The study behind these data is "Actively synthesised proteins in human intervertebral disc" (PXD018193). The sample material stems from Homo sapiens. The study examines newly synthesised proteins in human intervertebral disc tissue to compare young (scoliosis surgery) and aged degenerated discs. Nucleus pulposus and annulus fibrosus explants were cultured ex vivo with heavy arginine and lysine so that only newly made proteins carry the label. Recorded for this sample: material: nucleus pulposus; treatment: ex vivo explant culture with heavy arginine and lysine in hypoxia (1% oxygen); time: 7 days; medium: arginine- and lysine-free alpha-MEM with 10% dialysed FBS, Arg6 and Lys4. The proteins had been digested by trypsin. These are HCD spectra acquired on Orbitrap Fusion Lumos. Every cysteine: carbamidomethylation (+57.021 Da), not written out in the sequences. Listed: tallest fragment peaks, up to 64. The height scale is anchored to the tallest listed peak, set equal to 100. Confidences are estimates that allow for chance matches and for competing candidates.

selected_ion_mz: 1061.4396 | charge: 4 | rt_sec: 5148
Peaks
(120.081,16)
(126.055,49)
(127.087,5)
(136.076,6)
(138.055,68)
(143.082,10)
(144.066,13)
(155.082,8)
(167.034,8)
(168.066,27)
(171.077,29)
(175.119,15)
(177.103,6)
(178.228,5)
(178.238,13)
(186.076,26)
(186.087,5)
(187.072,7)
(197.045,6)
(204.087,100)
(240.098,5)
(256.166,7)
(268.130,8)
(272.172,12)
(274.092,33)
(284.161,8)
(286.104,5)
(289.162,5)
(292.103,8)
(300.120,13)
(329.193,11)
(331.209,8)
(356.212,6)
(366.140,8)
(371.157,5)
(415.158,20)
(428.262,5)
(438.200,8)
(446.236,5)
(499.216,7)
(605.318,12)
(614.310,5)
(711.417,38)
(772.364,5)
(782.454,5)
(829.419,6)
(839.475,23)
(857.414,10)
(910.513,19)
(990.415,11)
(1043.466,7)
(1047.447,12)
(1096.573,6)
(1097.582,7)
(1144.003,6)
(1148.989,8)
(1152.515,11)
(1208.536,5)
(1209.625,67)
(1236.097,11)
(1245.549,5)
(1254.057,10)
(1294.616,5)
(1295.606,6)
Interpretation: LPHDCFQNATNSFYYDVGR plus an N-glycan near 1939 Da; its composition is open (0.90)
Measured neutral mass: 4241.729 Da
Peak labels: 175.119 y1 | 331.209 y3 | 446.236 y4 | 772.364 y6 | 1047.447 y17++ | 138.055 HexNAc fragment | 144.066 HexNAc fragment | 168.066 HexNAc-2H2O | 186.076 HexNAc-H2O | 204.087 HexNAc | 274.092 NeuAc-H2O | 292.103 NeuAc | 366.140 HexHexNAc | 1152.515 Y0++ | 1254.057 Y1++ | 186.087 int NA | 120.081 imm(F) | 136.076 imm(Y)